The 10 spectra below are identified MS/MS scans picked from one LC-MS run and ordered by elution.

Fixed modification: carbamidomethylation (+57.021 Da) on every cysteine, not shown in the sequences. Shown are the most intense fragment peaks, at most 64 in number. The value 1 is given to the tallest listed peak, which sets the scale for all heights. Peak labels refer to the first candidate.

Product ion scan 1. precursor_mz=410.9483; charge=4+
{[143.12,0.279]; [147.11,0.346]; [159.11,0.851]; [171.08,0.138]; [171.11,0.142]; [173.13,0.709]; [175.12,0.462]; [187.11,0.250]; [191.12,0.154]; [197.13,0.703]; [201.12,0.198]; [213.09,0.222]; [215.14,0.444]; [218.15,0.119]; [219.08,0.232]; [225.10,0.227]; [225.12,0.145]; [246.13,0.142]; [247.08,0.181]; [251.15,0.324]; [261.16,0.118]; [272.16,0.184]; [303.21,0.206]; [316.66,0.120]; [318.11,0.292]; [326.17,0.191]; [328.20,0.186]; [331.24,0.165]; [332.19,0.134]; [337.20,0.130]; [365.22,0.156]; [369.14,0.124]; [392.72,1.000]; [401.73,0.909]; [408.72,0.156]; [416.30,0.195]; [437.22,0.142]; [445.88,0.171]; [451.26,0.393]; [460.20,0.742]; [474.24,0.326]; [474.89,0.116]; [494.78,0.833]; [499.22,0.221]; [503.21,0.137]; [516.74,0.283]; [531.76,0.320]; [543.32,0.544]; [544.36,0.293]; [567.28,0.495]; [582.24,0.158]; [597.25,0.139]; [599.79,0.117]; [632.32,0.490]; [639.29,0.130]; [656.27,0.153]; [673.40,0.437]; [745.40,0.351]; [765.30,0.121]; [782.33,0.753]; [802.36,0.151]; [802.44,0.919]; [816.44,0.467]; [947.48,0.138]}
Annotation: 147.11: y1; 218.15: y2; 331.24: y3; 543.32: y5; 272.16: y5^2; 599.79: y10^2; 445.88: y11^3; 474.89: y12^3; 201.12: y2-NH3; 191.12: a2
Potential peptides:
  FASHCLMNHPDLAK (prob. 90%)
Elemental formula: C71H109N21O20S2
Precursor mass error: +2.5 ppm
Share of listed intensity explained: 11%
Bond coverage: 7 of 13
Neutral mass: 1639.764 Da
Order not fixed by the main ion series: F1-A2, C5-H9, P10-D11
Probable co-eluting peptide: VADMALHYANK, 3+, precursor 411.54. Ions: 171.11: b2; 261.16: y2; 332.19: y3; 632.32: y5; 745.40: y6; 816.44: y7; 947.48: y8

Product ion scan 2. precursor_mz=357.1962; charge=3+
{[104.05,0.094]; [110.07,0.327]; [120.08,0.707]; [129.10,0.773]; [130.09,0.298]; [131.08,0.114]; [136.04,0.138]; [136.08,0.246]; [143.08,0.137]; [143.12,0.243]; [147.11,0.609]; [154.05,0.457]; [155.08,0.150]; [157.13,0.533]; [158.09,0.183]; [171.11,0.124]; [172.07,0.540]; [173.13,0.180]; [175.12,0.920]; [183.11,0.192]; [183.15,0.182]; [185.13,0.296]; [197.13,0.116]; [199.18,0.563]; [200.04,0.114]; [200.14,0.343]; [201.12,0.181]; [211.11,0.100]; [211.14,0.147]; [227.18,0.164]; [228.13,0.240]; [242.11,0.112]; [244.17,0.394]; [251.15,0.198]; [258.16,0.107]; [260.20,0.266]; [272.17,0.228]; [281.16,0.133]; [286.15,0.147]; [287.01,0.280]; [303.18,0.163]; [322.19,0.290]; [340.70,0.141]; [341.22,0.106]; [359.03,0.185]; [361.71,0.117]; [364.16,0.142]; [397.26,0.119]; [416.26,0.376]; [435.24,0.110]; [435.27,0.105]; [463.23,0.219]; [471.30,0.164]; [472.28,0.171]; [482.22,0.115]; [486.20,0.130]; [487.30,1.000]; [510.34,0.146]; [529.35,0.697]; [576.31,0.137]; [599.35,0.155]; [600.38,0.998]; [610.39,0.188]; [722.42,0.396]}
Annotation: 147.11: y1; 260.20: y2; 397.26: y3; 510.34: y4; 722.42: y6; 361.71: y6^2; 435.24: y7^2; 201.12: b2; 129.10: y1-H2O; 130.09: y1-NH3; 183.11: b2-H2O; 173.13: a2; 104.05: immonium M; 110.07: immonium H
Potential peptides:
  ISM[+15.9949]PDLHLK (prob. 99%)
Elemental formula: C47H80N12O14S
Precursor mass error: +2.8 ppm
Share of listed intensity explained: 22%
Bond coverage: 6 of 8
Taxon: Cricetulus griseus
Neutral mass: 1068.567 Da
Order not fixed by the main ion series: I1-S2, P4-D5

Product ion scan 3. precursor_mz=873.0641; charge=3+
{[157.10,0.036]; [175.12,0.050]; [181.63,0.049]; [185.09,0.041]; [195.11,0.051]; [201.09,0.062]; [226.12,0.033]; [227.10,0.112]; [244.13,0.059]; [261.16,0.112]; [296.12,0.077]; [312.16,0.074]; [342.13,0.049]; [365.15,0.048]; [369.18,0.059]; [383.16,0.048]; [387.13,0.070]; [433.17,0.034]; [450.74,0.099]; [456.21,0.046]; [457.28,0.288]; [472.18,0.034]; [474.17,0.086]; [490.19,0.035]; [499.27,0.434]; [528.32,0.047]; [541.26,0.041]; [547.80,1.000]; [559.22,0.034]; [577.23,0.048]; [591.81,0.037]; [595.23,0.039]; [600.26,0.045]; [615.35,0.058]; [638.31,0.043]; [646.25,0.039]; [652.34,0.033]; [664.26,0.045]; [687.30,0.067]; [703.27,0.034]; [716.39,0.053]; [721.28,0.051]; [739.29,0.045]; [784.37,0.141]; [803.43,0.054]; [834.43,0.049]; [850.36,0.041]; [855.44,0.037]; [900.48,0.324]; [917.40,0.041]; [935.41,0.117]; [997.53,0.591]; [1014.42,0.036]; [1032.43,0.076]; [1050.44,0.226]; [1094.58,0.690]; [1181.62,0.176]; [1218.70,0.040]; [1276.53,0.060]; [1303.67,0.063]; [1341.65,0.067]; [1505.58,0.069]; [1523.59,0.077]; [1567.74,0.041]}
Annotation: 261.16: y2; 457.28: y4; 528.32: y5; 615.35: y6; 716.39: y7; 803.43: y8; 900.48: y9; 450.74: y9^2; 997.53: y10; 499.27: y10^2; 1094.58: y11; 547.80: y11^2; 1181.62: y12; 1341.65: y13; 1567.74: y15; 784.37: y15^2; 201.09: b2; 595.23: b6; 739.29: b8; 935.41: b10; 1050.44: b11; 1276.53: b13; 1523.59: b15; 244.13: y2-NH3; 433.17: b4-H2O; 490.19: b5-H2O; 577.23: b6-H2O; 664.26: b7-H2O; 721.28: b8-H2O; 917.40: b10-H2O; 1032.43: b11-H2O; 1505.58: b15-H2O; 157.10: internal SP-CO; 185.09: internal SP; 195.11: internal PP; 227.10: internal PE; 312.16: internal PVD; 342.13: internal DPE; 369.18: internal GPVD; 387.13: internal PEC; 474.17: internal PECS; 541.26: internal PPSTSA
Potential peptides:
  EAYSGSSGPVDPECSPPPSTSAPVNK (prob. 99%)
Elemental formula: C110H169N29O43S
Precursor mass error: +2.1 ppm
Share of listed intensity explained: 86%
Bond coverage: 16 of 25
Taxon: Cricetulus griseus
Neutral mass: 2616.170 Da
Order not fixed by the main ion series: E1-A2, Y3-S6, S7-G8, P9-V10, P12-E13, P23-V24, N25-K26

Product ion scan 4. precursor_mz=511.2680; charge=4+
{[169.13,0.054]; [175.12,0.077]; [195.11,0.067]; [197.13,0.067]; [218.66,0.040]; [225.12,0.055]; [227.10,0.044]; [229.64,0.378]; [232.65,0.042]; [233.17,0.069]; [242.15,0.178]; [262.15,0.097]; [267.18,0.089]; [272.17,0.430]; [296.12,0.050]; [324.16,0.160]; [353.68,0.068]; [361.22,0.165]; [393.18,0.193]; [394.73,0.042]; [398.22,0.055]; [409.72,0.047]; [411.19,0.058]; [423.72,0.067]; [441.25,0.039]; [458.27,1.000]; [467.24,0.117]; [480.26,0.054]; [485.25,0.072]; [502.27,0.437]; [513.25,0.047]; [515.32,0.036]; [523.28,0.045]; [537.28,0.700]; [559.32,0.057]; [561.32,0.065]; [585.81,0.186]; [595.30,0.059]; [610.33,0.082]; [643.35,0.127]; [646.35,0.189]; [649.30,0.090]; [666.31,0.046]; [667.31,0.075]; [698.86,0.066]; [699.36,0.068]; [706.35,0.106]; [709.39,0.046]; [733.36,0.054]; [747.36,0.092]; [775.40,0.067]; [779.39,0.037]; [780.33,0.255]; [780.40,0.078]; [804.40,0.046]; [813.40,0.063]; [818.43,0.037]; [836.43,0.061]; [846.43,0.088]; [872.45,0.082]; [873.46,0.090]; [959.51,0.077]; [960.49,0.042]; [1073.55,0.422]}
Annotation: 175.12: y1; 262.15: y2; 361.22: y3; 458.27: y4; 229.64: y4^2; 559.32: y5; 646.35: y6; 775.40: y7; 872.45: y8; 485.25: y9^2; 513.25: b4; 747.36: b6; 846.43: b7; 423.72: b7^2; 959.51: b8; 480.26: b8^2; 1073.55: b9; 537.28: b9^2; 585.81: b10^2; 698.86: b12^2; 441.25: y4-NH3; 733.36: b13-H2O^2; 233.17: a2; 818.43: a7; 169.13: internal PV-CO; 195.11: internal PP; 197.13: internal PV; 227.10: internal PE; 324.16: internal PPE; 411.19: internal PPES; 561.32: internal PHVLN; 699.36: b12^2 M+1; 873.46: y8 M+1
Potential peptides:
  LFDHPHVLNPPESTPVSR (prob. 99%)
Elemental formula: C92H140N26O27
Precursor mass error: +2.3 ppm
Share of listed intensity explained: 61%
Bond coverage: 13 of 17
Neutral mass: 2041.043 Da
Order not fixed by the main ion series: L1-H4, P5-H6

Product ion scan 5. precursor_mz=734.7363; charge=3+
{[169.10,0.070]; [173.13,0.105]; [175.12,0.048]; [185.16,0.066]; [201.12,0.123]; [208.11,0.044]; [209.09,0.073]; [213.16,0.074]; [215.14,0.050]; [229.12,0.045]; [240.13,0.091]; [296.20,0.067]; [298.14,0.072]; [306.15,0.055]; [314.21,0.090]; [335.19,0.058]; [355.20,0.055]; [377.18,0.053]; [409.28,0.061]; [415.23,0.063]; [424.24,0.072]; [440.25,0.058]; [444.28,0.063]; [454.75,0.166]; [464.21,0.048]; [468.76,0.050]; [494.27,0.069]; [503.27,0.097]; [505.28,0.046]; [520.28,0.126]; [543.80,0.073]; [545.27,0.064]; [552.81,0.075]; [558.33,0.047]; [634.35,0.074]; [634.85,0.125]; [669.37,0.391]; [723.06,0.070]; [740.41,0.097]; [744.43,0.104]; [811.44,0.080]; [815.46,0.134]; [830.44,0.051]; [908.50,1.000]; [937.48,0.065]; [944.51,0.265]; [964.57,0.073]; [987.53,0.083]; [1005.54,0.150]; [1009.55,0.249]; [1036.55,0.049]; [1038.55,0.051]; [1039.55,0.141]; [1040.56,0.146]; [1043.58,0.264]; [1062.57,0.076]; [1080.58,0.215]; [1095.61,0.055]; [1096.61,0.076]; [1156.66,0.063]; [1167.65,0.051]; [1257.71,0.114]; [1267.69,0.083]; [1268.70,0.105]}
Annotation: 175.12: y1; 669.37: y7; 335.19: y7^2; 740.41: y8; 811.44: y9; 908.50: y10; 454.75: y10^2; 1009.55: y11; 505.28: y11^2; 1080.58: y12; 1062.57: y12-H2O; 208.11: b2-H2O; 209.09: b2-NH3; 306.15: b3-NH3; 377.18: b4-NH3; 464.21: b5-NH3; 1005.54: b11-H2O; 169.10: internal PA; 215.14: internal TL; 240.13: internal PAA; 355.20: internal PASV
Potential peptides:
  QPPASVATLASVATPAAPAASAPR (prob. 90%)
Elemental formula: C96H160N28O31
Precursor mass error: +3.0 ppm
Share of listed intensity explained: 45%
Bond coverage: 7 of 23
Neutral mass: 2201.187 Da
Order not fixed by the main ion series: Q1-V12, P18-P23

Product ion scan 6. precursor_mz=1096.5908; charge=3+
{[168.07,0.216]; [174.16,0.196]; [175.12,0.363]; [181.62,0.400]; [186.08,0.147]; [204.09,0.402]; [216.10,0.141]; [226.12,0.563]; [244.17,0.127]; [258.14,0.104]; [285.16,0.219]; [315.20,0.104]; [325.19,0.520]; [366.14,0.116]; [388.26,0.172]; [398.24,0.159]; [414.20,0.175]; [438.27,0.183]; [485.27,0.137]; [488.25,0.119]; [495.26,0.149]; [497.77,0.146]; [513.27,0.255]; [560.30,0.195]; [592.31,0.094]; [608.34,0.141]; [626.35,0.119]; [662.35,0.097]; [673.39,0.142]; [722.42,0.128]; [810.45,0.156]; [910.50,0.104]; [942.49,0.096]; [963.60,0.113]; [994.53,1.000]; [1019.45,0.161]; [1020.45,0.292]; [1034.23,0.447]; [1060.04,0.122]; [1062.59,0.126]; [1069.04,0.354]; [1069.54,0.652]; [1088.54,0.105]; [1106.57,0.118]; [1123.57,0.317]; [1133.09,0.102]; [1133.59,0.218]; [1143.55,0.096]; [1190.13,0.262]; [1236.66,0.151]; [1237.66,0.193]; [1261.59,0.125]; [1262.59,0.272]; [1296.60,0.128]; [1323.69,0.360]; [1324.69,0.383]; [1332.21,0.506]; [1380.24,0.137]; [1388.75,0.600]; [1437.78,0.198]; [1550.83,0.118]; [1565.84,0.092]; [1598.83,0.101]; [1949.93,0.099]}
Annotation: 388.26: y3; 560.30: y5; 673.39: y6; 810.45: y7; 994.53: y9; 497.77: y9^2; 1123.57: y10; 1236.66: y11; 1323.69: y12; 662.35: y12^2; 1069.04: y21^2; 1133.09: y22^2; 1437.78: y28^2; 414.20: b4; 513.27: b5; 626.35: b6; 910.50: b9; 485.27: y4-H2O; 1060.04: y21-H2O^2; 1237.66: y24-NH3^2; 495.26: b5-H2O; 608.34: b6-H2O; 258.14: a3; 216.10: internal SGA; 285.16: internal LGN; 325.19: internal PQV; 398.24: internal QVLG; 438.27: internal PQVL; 1069.54: y21^2 M+1; 1133.59: y22^2 M+1; 1324.69: y12 M+1
Potential peptides:
  TSPQVLGNILKPGTTESGALSLEPSHIGDLQK (prob. 90%)
Elemental formula: C143H239N39O49
Precursor mass error: +2.9 ppm
Share of listed intensity explained: 51%
Bond coverage: 14 of 31
Neutral mass: 3286.751 Da
Order not fixed by the main ion series: T1-Q4, G7-I9, P12-L20, P24-S25, G28-D29, L30-K32

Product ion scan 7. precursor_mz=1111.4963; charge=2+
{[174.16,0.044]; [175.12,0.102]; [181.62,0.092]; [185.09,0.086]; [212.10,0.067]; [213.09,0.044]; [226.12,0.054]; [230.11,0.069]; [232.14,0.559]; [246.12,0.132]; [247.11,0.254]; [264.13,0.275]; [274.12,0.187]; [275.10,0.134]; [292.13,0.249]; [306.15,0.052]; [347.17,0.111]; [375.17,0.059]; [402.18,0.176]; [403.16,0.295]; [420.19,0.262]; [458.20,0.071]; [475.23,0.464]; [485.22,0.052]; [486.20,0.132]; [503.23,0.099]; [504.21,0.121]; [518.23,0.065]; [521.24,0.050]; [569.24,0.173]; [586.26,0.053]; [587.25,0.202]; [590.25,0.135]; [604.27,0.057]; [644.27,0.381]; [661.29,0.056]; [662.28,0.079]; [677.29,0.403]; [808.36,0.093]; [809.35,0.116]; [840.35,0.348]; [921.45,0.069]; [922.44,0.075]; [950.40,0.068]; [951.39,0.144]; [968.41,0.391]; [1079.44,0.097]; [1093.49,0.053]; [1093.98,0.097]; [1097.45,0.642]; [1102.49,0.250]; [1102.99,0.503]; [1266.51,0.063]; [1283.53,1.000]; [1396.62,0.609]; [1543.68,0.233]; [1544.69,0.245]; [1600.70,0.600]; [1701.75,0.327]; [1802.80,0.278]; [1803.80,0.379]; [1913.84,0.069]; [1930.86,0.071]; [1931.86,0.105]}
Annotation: 175.12: y1; 232.14: y2; 347.17: y3; 475.23: y4; 590.25: y5; 677.29: y6; 840.35: y7; 968.41: y8; 1097.45: y9; 1283.53: y10; 1396.62: y11; 1543.68: y12; 1600.70: y13; 1701.75: y14; 1802.80: y15; 1930.86: y16; 292.13: b2; 420.19: b3; 521.24: b4; 458.20: y4-NH3; 950.40: y8-H2O; 951.39: y8-NH3; 1079.44: y9-H2O; 1266.51: y10-NH3; 1913.84: y16-NH3; 274.12: b2-H2O; 275.10: b2-NH3; 402.18: b3-H2O; 403.16: b3-NH3; 503.23: b4-H2O; 504.21: b4-NH3; 604.27: b5-H2O; 661.29: b6-H2O; 662.28: b6-NH3; 808.36: b7-H2O; 809.35: b7-NH3; 921.45: b8-H2O; 264.13: a2; 1102.49: prec-H2O^2; 1102.99: prec-NH3^2; 212.10: internal QT-H2O; 230.11: internal QT; 306.15: internal TGF; 1544.69: y12 M+1; 1803.80: y15 M+1; 1931.86: y16 M+1
Potential peptides:
  QYQTTGFLWEQYSDQDGR (prob. 99%)
Elemental formula: C98H136N26O34
Precursor mass error: +3.1 ppm
Share of listed intensity explained: 84%
Bond coverage: 16 of 17
Neutral mass: 2220.978 Da
Order not fixed by the main ion series: Q1-Y2

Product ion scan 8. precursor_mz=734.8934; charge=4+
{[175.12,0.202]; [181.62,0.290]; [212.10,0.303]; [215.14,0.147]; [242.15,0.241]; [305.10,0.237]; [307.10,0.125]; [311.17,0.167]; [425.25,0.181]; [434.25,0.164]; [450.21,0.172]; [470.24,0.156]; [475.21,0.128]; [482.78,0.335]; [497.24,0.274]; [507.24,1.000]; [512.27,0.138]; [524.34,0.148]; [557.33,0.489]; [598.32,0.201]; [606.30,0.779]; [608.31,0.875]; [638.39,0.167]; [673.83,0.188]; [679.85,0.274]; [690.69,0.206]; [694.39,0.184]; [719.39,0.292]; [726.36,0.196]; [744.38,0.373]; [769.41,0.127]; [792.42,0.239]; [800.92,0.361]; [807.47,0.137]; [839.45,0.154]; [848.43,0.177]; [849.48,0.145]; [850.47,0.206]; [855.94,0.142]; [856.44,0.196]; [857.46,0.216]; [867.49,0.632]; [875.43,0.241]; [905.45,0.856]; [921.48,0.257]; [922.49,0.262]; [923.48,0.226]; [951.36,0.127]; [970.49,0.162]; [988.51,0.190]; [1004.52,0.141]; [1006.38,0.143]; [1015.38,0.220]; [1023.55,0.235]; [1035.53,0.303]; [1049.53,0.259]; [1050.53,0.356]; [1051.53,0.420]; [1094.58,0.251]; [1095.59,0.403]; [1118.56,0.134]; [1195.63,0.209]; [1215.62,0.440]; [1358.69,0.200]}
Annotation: 557.33: y5; 694.39: y6; 807.47: y7; 1023.55: y9; 512.27: y9^2; 1094.58: y10; 1195.63: y11; 598.32: y11^2; 1358.69: y12; 679.85: y12^2; 744.38: y13^2; 800.92: y14^2; 921.48: y16^2; 1035.53: y18^2; 690.69: y18^3; 524.34: b5; 638.39: b6; 867.49: b8; 1095.59: b10; 855.94: y15-H2O^2; 856.44: y15-NH3^2; 849.48: b8-H2O; 850.47: b8-NH3; 470.24: internal QPML
Potential peptides:
  IPSLLNTQPMLQLEYTATDLHPEALK (prob. 98%)
Elemental formula: C132H214N32O41S
Precursor mass error: +2.7 ppm
Share of listed intensity explained: 35%
Bond coverage: 13 of 25
Neutral mass: 2935.544 Da
Order not fixed by the main ion series: I1-L5, T7-Q8, P9-M10, L11-Q12, T18-D19, P22-K26

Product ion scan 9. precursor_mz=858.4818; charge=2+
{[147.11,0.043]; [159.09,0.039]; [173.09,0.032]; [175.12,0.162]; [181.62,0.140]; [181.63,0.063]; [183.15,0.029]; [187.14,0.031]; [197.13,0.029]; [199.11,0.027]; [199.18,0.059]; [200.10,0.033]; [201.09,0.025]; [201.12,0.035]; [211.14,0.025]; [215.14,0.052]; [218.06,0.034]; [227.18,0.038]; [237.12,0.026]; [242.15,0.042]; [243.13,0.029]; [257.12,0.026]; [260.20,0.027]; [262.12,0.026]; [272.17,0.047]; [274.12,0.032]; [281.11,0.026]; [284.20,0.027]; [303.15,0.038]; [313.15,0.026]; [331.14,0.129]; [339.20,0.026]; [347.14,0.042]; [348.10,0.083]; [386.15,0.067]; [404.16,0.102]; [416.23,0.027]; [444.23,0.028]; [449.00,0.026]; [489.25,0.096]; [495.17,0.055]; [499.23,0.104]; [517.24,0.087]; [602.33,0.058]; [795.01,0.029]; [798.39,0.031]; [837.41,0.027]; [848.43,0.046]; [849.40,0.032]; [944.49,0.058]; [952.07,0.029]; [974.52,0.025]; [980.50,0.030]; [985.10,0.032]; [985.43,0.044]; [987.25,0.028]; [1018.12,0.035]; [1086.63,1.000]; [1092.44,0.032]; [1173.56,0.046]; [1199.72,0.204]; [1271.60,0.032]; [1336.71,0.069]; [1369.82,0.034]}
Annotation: 175.12: y1; 272.17: y2; 1086.63: y10; 1199.72: y11; 1369.82: y13; 347.14: b3; 404.16: b4; 517.24: b5; 386.15: b4-H2O; 499.23: b5-H2O; 489.25: a5; 183.15: internal IP-CO; 199.18: internal II-CO; 201.12: internal LS; 211.14: internal IP; 218.06: internal CG; 227.18: internal II; 284.20: internal GII; 331.14: internal CGI; 444.23: internal CGII
Potential peptides:
  SVCGIIPGLSSIFLPR (prob. 90%)
Elemental formula: C78H130N20O21S
Precursor mass error: +2.9 ppm
Share of listed intensity explained: 58%
Bond coverage: 6 of 15
Taxon: Cricetulus griseus
Neutral mass: 1714.949 Da
Order not fixed by the main ion series: S1-C3, P7-L14

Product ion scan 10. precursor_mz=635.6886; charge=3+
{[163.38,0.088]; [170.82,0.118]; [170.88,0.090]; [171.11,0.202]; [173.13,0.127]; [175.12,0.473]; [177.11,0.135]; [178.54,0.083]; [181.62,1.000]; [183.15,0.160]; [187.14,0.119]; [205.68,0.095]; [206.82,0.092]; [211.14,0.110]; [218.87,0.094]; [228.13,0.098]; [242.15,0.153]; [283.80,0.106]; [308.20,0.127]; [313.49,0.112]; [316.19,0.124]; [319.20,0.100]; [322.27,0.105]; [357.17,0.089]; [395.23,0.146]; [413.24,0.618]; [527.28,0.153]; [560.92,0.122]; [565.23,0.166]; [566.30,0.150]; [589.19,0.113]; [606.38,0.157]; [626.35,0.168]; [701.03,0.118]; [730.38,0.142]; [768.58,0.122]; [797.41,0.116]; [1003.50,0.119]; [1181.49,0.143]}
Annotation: 316.19: y3; 413.24: y4; 171.11: b2; 527.28: b5; 626.35: b6; 797.41: b8; 395.23: y4-H2O; 228.13: internal GLG; 308.20: internal PPL
Potential peptides:
  GLQDLVNGLGNLQLGPPLS (prob. 90%)
Elemental formula: C84H141N23O27
Precursor mass error: +3.8 ppm
Share of listed intensity explained: 27%
Bond coverage: 6 of 18
Taxon: Cricetulus griseus
Neutral mass: 1904.044 Da
Order not fixed by the main ion series: G1-L2, Q3-L5, N7-G8, L9-G15, P17-S19

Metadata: The material is from Cricetulus griseus. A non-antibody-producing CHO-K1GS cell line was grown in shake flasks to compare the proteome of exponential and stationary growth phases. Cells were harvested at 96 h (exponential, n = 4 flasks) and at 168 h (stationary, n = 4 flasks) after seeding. The digestion used trypsin. Fragmentation: HCD; instrument: Orbitrap Eclipse.